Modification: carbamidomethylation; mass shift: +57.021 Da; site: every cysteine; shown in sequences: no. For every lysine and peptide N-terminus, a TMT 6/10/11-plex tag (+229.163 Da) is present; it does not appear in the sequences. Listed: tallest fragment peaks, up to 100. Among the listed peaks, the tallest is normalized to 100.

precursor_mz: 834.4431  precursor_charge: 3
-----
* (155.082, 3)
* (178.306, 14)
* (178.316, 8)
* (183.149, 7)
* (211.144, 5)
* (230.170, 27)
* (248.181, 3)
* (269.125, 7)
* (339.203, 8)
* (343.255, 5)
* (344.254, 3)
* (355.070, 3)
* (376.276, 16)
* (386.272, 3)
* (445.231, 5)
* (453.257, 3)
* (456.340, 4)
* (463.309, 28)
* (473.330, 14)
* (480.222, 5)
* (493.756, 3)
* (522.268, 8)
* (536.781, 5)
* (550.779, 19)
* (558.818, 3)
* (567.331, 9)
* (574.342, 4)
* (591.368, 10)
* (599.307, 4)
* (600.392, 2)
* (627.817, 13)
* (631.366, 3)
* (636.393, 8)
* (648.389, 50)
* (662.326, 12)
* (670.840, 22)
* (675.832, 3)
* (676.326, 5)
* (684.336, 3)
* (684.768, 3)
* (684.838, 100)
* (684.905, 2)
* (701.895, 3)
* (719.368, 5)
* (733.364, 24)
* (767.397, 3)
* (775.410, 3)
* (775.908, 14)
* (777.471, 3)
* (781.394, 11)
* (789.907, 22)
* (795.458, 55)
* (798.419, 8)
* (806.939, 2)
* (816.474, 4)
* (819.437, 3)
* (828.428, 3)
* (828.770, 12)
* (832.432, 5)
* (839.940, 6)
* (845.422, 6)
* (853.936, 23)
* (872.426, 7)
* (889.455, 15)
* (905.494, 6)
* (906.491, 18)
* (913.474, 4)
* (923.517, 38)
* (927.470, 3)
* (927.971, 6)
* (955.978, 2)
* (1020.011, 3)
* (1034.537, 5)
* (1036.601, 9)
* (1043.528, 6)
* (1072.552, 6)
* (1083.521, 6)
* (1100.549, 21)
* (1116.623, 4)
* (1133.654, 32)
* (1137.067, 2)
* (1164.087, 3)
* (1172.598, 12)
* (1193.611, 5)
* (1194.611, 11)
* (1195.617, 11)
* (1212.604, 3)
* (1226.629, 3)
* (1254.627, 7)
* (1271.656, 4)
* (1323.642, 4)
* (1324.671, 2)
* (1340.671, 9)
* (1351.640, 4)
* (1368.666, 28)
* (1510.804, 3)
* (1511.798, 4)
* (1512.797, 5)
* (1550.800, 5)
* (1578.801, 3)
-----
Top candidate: RSGGGMGGPGGPGNPLQFGQSK (prob. 99%)
PTMs: only the fixed ones | Molecular formula: C101[13C]8H175N31[15N]2O32S | Precursor mass error: +2.6 ppm | Cleavages seen: 17 of 21 | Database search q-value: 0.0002 | Residues whose order the peaks leave open: S2-M6
Peak identities:
ion	m/z
int(GP)	155.082
int(PL-28)	183.149
int(PL)	211.144
cleaved tag	230.170
int(PGN)	269.125
int(PLQ)	339.203
y1	376.276
b1	386.272
b8^2	445.231
y6-18^2	453.257
y2	463.309
int(PGGPGN)	480.222
b9^2	493.756
b10^2	522.268
b11^2	550.779
y8-17^2	558.818
y8^2	567.331
y3-17	574.342
y3	591.368
b12^2	599.307
b13^2	627.817
y4-17	631.366
y4	648.389
b14-18^2	675.832
b14-17^2	676.326
b14^2	684.838
b15^2	733.364
b6	775.410
b16-17^2	781.394
b16^2	789.907
y5	795.458
y14-17^2	798.419
y14^2	806.939
precursor-17^3	828.770
b7	832.432
b17-17^2	845.422
b17^2	853.936
b8-17	872.426
b8	889.455
y6-17	906.491
y6	923.517
b18^2	927.470
b18^2+i	927.971
b19^2	955.978
b20^2	1020.011
y7	1036.601
b10	1043.528
a11	1072.552
b11-17	1083.521
b11	1100.549
y8-17	1116.623
y8	1133.654
a13	1226.629
b13	1254.627
a14	1340.671
b14-17	1351.640
b14	1368.666
a16	1550.800
b16	1578.801

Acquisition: The sample under study is from Arabidopsis thaliana. Conditions of this sample: strain: Col-4; material: seedlings; genotype: wild type; medium: half-strength Murashige and Skoog, 1% sucrose, agar; fraction: 5. The digesting enzyme was trypsin. Spectra were recorded on Orbitrap Fusion Lumos using HCD fragmentation.